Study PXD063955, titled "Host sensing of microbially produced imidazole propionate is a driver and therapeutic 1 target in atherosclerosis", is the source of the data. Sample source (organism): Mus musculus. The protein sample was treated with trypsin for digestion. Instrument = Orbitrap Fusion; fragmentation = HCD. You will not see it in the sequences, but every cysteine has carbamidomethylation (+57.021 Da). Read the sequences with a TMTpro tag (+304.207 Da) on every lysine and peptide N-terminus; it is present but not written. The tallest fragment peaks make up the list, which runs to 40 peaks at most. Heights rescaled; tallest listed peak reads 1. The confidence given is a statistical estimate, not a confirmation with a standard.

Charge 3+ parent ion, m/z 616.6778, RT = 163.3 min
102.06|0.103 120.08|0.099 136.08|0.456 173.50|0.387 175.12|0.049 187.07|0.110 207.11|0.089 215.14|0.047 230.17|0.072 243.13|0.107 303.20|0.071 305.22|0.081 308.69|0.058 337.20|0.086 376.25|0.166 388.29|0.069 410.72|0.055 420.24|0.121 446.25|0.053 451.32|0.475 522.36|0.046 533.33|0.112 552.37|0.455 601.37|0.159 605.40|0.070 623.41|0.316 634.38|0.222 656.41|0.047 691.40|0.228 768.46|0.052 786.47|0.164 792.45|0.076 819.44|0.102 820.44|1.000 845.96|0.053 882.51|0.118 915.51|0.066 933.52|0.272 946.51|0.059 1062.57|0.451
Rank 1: DITGELEYATK
Match confidence: very high
Competing matches: nothing close
Modified residues: only the fixed ones; Monoisotopic mass: 1847.0173 Da; Share of listed intensity explained: 74%; Bonds covered: 10 of 10; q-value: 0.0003; Taxon: Mus musculus; Observed mass: 1847.012 Da; Residues the ladder does not order: none
Fragment ions:
m/z 102.06: imm E
m/z 136.08: imm Y
m/z 187.07: internal GE
m/z 215.14: internal IT
m/z 243.13: internal EL
m/z 303.20: y3-18(2+)
m/z 305.22: cleaved tag
m/z 420.24: b1
m/z 451.32: y1
m/z 533.33: b2
m/z 552.37: y2
m/z 605.40: y3-18
m/z 623.41: y3
m/z 634.38: b3
m/z 691.40: b4
m/z 768.46: y4-18
m/z 786.47: y4
m/z 792.45: a5
m/z 820.44: b5
m/z 915.51: y5
m/z 933.52: b6
m/z 1062.57: b7